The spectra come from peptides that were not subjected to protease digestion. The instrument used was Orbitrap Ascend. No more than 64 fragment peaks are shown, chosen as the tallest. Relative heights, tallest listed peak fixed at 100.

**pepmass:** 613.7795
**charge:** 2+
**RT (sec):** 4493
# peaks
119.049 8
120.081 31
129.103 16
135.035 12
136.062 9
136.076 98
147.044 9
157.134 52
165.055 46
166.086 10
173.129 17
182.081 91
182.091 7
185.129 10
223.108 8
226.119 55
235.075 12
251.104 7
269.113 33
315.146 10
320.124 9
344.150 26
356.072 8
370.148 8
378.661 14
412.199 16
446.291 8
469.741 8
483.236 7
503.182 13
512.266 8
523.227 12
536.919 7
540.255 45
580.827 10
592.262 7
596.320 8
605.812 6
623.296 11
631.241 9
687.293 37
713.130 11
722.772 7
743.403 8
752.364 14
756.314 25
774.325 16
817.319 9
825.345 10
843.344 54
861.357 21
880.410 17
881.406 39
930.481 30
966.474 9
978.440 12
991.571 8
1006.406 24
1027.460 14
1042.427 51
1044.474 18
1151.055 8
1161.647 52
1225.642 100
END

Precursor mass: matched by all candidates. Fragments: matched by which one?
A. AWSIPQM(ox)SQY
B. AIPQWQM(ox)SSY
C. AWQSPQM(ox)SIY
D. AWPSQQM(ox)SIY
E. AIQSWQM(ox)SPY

B, i.e. AIPQWQM(ox)SSY. Counting the matched b and y ions gives 1 for A, 8 for B, 1 for C, 1 for D and 3 for E.

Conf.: very high
Ion assignments:
182.081  y1
269.113  y2
503.182  y4
631.241  y5
817.319  y6
1042.427  y8
185.129  b2
596.320  b5
251.104  y2-H2O
1027.460  b9-H2O
157.134  a2
412.199  int. PQW
540.255  int. PQWQ
687.293  int. PQWQM(ox)
774.325  int. PQWQM(ox)S
136.076  imm(Y)